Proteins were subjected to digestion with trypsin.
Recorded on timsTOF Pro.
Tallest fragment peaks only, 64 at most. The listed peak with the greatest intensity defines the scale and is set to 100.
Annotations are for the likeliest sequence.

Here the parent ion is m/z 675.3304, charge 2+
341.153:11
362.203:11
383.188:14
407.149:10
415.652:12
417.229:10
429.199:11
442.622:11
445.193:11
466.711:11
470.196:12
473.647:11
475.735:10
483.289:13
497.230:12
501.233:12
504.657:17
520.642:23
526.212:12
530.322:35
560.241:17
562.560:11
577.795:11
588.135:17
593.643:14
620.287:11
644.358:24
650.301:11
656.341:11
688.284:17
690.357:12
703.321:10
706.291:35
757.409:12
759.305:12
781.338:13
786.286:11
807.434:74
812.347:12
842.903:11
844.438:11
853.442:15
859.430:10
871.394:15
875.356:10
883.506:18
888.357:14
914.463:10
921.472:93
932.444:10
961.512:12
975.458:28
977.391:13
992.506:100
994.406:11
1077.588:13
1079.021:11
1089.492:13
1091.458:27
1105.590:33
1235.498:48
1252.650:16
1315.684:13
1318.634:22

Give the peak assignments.
m/z 429.20: b4
m/z 526.21: b5-NH3
m/z 530.32: y4
m/z 644.36: y5
m/z 688.28: b6-H2O
m/z 706.29: b6
m/z 807.43: y6
m/z 921.47: y7
m/z 992.51: y8
m/z 1105.59: y9

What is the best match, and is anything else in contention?
1) EDLANYNIIER (confidence 0.99)